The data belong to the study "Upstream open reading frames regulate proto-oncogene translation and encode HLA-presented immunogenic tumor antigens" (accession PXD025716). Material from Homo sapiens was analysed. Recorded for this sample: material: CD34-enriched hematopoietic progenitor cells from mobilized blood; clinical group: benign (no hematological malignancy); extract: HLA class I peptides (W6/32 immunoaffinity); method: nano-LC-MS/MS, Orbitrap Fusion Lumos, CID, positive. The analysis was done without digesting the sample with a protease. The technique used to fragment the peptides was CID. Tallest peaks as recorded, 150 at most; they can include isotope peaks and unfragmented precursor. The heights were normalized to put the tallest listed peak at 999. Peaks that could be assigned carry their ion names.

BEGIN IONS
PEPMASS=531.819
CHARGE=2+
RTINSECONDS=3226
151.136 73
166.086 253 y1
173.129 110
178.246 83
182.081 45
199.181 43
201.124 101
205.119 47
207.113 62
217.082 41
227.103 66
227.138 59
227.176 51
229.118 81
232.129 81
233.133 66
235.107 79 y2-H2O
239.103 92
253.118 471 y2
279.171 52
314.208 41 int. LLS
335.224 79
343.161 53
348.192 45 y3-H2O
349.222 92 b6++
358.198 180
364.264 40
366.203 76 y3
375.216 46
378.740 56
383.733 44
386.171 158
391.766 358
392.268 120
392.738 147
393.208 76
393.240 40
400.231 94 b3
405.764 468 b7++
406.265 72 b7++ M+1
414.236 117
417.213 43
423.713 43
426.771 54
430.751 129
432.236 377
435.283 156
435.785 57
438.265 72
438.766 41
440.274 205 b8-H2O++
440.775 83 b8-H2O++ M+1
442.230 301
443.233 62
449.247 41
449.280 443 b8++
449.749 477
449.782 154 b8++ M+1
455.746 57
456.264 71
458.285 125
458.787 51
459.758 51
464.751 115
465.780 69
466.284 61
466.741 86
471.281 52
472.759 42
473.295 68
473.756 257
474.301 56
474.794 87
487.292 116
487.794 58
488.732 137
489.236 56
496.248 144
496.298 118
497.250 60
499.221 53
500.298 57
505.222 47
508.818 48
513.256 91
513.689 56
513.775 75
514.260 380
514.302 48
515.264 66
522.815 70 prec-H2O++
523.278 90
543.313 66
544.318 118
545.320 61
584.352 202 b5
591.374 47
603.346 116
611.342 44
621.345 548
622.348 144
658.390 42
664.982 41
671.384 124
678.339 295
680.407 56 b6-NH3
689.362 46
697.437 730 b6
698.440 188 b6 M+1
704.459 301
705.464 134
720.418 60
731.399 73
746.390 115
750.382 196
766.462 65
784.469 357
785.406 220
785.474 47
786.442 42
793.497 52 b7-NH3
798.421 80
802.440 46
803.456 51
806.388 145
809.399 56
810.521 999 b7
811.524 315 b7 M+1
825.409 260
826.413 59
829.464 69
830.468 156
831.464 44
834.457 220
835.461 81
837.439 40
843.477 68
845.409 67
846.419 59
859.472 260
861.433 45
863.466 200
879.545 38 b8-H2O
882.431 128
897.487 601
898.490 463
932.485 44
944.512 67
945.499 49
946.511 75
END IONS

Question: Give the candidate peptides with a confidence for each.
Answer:
- KRDALLLSF	98%

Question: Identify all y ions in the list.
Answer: y1, y2 and y3.

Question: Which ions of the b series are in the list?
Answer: b3, b5, b6, b7 and b8.